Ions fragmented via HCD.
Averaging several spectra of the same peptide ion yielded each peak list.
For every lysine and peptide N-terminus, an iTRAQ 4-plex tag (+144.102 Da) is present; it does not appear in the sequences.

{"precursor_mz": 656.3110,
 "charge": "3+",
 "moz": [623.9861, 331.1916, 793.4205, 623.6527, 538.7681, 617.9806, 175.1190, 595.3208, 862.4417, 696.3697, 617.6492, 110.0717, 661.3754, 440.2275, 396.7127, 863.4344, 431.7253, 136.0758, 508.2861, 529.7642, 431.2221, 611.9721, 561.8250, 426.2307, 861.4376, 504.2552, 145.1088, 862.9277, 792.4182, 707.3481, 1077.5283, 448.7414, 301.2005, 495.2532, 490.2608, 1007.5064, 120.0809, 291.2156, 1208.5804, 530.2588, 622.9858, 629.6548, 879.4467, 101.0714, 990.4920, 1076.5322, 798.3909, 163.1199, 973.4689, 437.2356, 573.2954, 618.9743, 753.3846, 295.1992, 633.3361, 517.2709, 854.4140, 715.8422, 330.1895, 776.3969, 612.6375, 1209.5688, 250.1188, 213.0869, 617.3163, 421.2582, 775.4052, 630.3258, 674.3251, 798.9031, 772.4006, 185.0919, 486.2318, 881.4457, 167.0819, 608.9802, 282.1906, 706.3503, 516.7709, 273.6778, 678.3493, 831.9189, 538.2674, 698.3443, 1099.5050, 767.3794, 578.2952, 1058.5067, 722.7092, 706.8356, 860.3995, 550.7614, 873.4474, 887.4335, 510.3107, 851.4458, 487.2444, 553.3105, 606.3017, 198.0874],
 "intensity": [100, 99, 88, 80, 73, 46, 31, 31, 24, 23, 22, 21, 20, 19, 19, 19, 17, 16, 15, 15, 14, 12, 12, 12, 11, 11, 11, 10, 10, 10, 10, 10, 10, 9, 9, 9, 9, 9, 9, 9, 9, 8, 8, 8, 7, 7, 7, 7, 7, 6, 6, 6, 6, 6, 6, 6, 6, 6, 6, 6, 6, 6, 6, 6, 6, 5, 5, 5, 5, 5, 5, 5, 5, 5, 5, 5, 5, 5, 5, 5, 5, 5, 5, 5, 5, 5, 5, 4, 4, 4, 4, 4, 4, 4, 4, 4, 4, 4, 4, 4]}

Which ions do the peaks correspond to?
175.1190 = y1+ +R | 421.2582 = y3+ +FV | 508.2861 = y4+ +S | 595.3208 = y5+ +S | 696.3697 = y6+ +T | 793.4205 = y7+ +P | 273.6778 = b2++ +EK | 661.3754 = b3+ +D | 331.1916 = b3++ | 792.4182 = b4+ +M | 396.7127 = b4++ | 879.4467 = b5+ +S | 440.2275 = b5++ | 1007.5064 = b6+ +Q | 504.2552 = b6++ | 578.2952 = y5-NH3+ | 678.3493 = y6-H2O+ | 776.3969 = y7-NH3+ | 1077.5283 = y10-H3PO4+ | 1208.5804 = y11-H3PO4+ | 861.4376 = b5-H2O+ | 431.2221 = b5-H2O++ | 495.2532 = b6-H2O++ | 1076.5322 = b7-H3PO4+ | 538.7681 = b7-H3PO4++ | 798.3909 = b12-H3PO4++ | 851.4458 = a5+ | 623.6527 = prec-H3PO4+++ | 606.3017 = int KDMS | 101.0714 = Q immonium | 120.0809 = F immonium | 145.1088 = whole tag | 623.9861 = prec-H3PO4+++ M+1 | 798.9031 = b12-H3PO4++ M+1 | 1209.5688 = y11-H3PO4+ M+1

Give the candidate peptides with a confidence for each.
EKDMSQS(ph)PTSSFVR (0.99)

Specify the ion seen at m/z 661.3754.
m/z 661.3754 = b3+; the first 3 residues (EKD), charge 1+.

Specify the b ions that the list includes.
b2, b3, b4, b5 and b6.

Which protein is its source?
Dedicator of cytokinesis protein 10 (Dock10, Q8BZN6), residues 871 to 884.

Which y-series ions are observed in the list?
y1, y3, y4, y5, y6 and y7.